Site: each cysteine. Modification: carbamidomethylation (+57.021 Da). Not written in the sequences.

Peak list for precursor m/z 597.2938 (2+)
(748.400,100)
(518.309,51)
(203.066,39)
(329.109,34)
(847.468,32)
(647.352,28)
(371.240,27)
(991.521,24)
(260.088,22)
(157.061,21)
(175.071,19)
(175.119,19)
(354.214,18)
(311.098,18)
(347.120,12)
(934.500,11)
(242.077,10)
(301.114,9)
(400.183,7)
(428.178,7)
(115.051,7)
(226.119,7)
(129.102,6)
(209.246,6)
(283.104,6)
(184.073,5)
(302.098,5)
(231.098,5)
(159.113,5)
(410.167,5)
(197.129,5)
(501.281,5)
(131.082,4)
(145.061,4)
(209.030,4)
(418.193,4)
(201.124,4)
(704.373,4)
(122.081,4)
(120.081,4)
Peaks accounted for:
120.081 → imm F
145.061 → internal-GS
175.071 → a(2)
175.119 → y(1)
197.129 → internal-PV
201.124 → internal-VT
203.066 → b(2)
231.098 → internal-TE
242.077 → b(3)-18
260.088 → b(3)
329.109 → b(4)-18
347.120 → b(4)
354.214 → y(3)-17
371.240 → y(3)
428.178 → b(5)-18
501.281 → y(4)-17
518.309 → y(4)
647.352 → y(5)
748.400 → y(6)
847.468 → y(7)
934.500 → y(8)
991.521 → y(9)
Top hit: SDGSVTEFPVR 0.99
PTMs: none | Molecular formula: C51H80N14O19 | Theoretical neutral mass: 1192.5724 Da | Matched intensity: 79% | Backbone bonds with an ion: 8 of 10 | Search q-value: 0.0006 | Residues the ladder does not order: S1-D2, P9-V10

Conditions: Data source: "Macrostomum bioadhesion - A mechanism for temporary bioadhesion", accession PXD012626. Taxonomy: Macrostomum lignano. Peptides were produced with trypsin as the protease. The measurements used Q Exactive as the mass spectrometer and HCD for fragmentation.